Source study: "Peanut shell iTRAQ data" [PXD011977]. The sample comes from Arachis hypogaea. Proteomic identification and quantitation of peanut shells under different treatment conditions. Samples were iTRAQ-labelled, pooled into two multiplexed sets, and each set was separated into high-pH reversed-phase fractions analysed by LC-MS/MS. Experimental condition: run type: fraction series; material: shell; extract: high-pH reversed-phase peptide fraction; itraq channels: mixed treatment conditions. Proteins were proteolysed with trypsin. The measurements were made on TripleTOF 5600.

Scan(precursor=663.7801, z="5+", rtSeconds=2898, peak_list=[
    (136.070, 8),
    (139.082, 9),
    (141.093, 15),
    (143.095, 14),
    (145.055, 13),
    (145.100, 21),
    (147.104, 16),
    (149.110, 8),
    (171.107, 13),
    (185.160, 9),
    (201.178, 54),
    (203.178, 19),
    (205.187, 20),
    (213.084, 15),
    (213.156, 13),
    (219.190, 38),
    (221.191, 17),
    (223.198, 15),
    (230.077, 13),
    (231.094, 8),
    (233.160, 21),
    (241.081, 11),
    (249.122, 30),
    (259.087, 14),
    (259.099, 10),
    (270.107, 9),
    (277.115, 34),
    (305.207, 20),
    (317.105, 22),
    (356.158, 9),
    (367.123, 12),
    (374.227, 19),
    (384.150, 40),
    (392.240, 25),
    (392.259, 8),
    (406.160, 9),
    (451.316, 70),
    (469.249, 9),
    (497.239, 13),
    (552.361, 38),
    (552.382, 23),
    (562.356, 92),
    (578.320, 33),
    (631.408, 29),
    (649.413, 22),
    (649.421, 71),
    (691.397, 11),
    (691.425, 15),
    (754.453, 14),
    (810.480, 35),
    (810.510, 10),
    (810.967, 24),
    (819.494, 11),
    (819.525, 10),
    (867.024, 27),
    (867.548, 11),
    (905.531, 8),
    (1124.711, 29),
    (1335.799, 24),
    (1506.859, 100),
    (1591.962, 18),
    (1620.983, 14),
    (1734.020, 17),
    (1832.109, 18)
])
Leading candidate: [iTRAQ8plex]-SWLK[iTRAQ8plex]PDGNILVLFEESGGDPTK[iTRAQ8plex]
Conf.: confident, 99%
Modifications: an iTRAQ 8-plex tag on the N-terminus, an iTRAQ 8-plex tag on K4 and an iTRAQ 8-plex tag on K22 | Elemental formula: C130[13C]21H240N35[15N]3O44 | Monoisotopic mass: 3313.8326 Da | Error: +9.5 ppm | Bonds covered: 12 of 21 | Stretches of unproven order: P5-D6, G7-N8, L12-D19
Ions assigned:
230.077	int(GGD)
270.107	int(PDG)
384.150	int(PDGN)
392.240	b1
406.160	int(FEE)
451.316	y1
497.239	int(PDGNI)
552.361	y2
562.356	b4++
578.320	b2
631.408	y3-H2O
649.421	y3
691.397	b3
810.480	b9++
867.024	b10++
1335.799	b6
1506.859	b8
1832.109	b11